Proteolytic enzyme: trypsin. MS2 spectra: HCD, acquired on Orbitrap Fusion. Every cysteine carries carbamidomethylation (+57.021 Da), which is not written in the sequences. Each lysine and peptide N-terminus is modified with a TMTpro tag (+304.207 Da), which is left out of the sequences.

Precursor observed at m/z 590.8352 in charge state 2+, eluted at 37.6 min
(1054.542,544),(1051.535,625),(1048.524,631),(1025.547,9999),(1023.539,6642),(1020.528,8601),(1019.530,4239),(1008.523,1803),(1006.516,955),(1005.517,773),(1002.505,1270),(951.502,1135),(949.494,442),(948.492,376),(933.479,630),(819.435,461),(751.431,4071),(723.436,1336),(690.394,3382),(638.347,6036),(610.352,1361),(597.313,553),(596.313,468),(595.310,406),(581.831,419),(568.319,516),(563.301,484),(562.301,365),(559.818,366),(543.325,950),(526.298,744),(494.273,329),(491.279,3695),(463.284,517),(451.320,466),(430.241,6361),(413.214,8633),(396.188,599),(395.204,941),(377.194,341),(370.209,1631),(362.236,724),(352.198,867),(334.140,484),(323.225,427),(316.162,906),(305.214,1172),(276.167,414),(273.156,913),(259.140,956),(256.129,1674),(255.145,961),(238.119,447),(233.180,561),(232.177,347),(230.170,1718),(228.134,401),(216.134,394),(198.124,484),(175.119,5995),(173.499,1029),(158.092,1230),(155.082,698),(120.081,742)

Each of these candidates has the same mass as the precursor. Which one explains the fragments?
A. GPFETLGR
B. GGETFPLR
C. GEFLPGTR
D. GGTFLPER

Choice C (GEFLPGTR). Ion types: b and y; matched: 3 for A, 3 for B, 10 for C and 3 for D.

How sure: 99%
Peaks accounted for:
imm F: 120.081
internal PG: 155.082
y1-NH3: 158.092
y1: 175.119
internal PGT-H2O: 238.119
internal PGT: 256.129
y2-NH3: 259.140
y2: 276.167
tag ion: 305.214
y3-NH3: 316.162
b1: 362.236
y4-NH3: 413.214
y4: 430.241
a2: 463.284
b2: 491.279
y5-NH3: 526.298
y5: 543.325
prec-H2O^2: 581.831
a3: 610.352
b3: 638.347
y6: 690.394
a4: 723.436
b4: 751.431
y7: 819.435